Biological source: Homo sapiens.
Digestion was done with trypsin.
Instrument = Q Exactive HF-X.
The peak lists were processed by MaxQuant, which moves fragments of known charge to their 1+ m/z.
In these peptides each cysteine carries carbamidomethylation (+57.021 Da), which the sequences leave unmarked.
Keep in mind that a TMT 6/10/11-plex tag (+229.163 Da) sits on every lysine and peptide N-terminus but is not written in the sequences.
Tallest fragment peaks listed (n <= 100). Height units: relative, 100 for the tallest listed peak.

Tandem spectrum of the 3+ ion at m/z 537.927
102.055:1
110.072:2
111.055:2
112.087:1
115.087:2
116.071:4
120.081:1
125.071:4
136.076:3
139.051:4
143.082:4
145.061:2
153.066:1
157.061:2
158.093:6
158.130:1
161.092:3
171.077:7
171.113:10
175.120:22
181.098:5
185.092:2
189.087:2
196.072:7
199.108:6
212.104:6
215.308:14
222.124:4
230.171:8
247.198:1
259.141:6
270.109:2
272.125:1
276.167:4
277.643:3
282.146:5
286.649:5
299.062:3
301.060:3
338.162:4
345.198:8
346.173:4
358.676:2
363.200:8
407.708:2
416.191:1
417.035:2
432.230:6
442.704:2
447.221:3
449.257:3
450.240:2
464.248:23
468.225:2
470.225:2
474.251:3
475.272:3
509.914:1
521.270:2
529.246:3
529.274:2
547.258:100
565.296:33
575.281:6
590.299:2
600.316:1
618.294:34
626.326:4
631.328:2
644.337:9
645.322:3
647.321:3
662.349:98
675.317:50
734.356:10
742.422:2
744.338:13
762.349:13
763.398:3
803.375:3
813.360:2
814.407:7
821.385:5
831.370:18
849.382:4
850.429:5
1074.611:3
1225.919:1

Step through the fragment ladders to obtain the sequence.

Given a precursor m/z of 537.927 and a charge of 3+, the neutral mass equals 1610.759 Da.

y ions, from the C-terminus, starting at water plus a proton (19.018):
y1 175.120: +156.102 = R
y2 276.167: +101.047 = T
y3 363.200: +87.033 = S
y4 464.248: +101.048 = T
y5 565.296: +101.048 = T
y6 662.349: +97.053 = P
y7 763.398: +101.049 = T
y8 850.429: +87.031 = S
Between the last y ion and the whole peptide (MH+): 761.34 = residues left unassigned

b-ion ladder, read starting at the N-terminus, from a single proton (1.007):
b1 345.198: +344.191 = D with the terminal +229.16
b2 432.230: +87.032 = S
b3 547.258: +115.028 = D
b4 618.294: +71.036 = A
b5 675.317: +57.023 = G
b6 762.349: +87.032 = S
b7 849.382: +87.033 = S

For the matched peptide, DSDAGSSTPTTSTR, the calculated mass is 1610.759 Da.

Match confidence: very high, 99%
What each peak is: 547.258: b(3)+, 662.349: y(6)+, 675.317: b(5)+, 618.294: b(4)+, 565.296: y(5)+, 464.248: y(4)+, 175.120: y(1)+, 831.370: b(7)-H2O+, 744.338: b(6)-H2O+, 762.349: b(6)+, 734.356: a(6)+, 171.113: int(TP-CO), 644.337: y(6)-H2O+, 345.198: b(1)+, 230.171: cleaved tag, 363.200: y(3)+, 171.077: int(ST-H2O), 432.230: b(2)+, 158.093: y(1)-NH3+, 199.108: int(TP), 259.141: y(2)-NH3+, 821.385: a(7)+, 850.429: y(8)+, 181.098: int(TP-H2O), 849.382: b(7)+, 346.173: y(3)-NH3+, 276.167: y(2)+, 645.322: y(6)-NH3+, 529.246: b(3)-H2O+, 447.221: y(4)-NH3+, 161.092: int(ST-CO), 647.321: a(5)+, 763.398: y(7)+, 590.299: a(4)+, 145.061: int(GS), 189.087: int(ST), 112.087: Imm-R-NH3